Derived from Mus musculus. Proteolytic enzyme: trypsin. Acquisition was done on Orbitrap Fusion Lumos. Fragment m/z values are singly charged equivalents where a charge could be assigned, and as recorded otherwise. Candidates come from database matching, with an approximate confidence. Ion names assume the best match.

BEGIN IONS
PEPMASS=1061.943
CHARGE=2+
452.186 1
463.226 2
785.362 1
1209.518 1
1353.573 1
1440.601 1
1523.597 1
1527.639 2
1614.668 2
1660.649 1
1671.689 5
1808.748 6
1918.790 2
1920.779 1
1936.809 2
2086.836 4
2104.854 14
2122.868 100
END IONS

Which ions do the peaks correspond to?
452.186,b4
463.226,y5
785.362,y8
1209.518,y12
1353.573,y14
1440.601,y15
1523.597,b16
1527.639,y16
1614.668,y17
1660.649,b17
1671.689,y18
1808.748,y19
1918.790,y20-H2O
1936.809,y20
2122.868,precursor

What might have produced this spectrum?
1. GEQHGSSSGSSSSYGQHGSGSR (confidence 99%)

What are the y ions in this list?
y5, y8, y12, y14, y15, y16, y17, y18, y19 and y20.